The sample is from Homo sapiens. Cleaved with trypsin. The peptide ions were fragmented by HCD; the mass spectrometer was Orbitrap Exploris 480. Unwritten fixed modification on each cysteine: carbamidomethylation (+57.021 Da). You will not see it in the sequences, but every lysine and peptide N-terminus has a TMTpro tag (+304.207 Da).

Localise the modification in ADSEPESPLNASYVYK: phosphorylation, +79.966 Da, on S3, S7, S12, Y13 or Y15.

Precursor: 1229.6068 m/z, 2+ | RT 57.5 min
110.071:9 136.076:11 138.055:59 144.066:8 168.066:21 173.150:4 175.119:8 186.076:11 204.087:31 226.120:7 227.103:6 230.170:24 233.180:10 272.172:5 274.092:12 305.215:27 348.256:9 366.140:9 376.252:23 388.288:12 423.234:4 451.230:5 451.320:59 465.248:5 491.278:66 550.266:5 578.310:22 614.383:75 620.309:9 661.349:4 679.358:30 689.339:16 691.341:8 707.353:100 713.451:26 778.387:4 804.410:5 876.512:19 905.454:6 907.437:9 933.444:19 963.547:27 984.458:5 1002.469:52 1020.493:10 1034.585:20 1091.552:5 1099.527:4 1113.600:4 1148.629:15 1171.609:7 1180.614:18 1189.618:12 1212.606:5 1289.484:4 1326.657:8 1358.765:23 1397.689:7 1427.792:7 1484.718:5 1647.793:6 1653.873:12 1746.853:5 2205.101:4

On the basis of b3 at 578.310, b4 at 707.353 and b6 at 933.444, the site that fits is S7, not S3. Fits S7, not S12: y5 at 963.547, y6 at 1034.585 and y9 at 1358.765. What is seen for y5 at 963.547, y6 at 1034.585 and y9 at 1358.765 fits S7 and does not fit Y13. S7 is the modified position, so the peptide reads ADSEPES[+79.9663]PLNASYVYK.

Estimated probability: 99%
Peak assignments: 451.320 = y1; 614.383 = y2; 713.451 = y3; 876.512 = y4; 963.547 = y5; 1034.585 = y6; 1148.629 = y7; 1358.765 = y9; 376.252 = b1; 491.278 = b2; 578.310 = b3; 707.353 = b4; 804.410 = b5; 933.444 = b6; 1427.792 = y10-H3PO4; 1653.873 = y12-H3PO4; 689.339 = b4-H2O; 1002.469 = b7-H3PO4; 1099.527 = b8-H3PO4; 1212.606 = b9-H3PO4; 1326.657 = b10-H3PO4; 1397.689 = b11-H3PO4; 1484.718 = b12-H3PO4; 1647.793 = b13-H3PO4; 1746.853 = b14-H3PO4; 348.256 = a1; 679.358 = a4; 905.454 = a6; 1180.614 = prec-H3PO4²⁺; 227.103 = int EP; 136.076 = Imm-Y; 305.215 = intact tag